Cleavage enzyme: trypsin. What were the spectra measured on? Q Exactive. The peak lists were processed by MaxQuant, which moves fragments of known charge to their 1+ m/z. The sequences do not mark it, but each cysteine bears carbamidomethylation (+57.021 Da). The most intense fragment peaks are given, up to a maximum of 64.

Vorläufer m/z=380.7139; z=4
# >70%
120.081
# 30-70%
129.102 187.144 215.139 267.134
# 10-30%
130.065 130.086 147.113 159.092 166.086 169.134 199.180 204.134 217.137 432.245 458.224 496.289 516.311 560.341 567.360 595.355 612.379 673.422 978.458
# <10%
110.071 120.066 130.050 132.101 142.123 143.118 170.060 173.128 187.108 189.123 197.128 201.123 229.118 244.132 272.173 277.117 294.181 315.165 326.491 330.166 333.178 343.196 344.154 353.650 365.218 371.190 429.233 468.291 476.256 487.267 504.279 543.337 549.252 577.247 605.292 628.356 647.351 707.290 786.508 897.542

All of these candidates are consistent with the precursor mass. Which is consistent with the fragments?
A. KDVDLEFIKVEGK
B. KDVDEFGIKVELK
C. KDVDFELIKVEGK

Answer: C
In terms of matched b and y ions, the counts are 9 for A, 5 for B and 11 for C.

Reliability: high, 99%
Fragment ions: {"y1": 147.113, "y2": 204.134, "y3": 333.178, "y4": 432.245, "y5": 560.341, "y6": 673.422, "y7": 786.508, "b2": 244.132, "b3": 343.196, "b4": 458.224, "b5": 605.292, "y1-H2O": 129.102, "y1-NH3": 130.086, "y2-NH3": 187.108, "y3-H2O": 315.165, "y8-H2O": 897.542, "imm F": 120.081}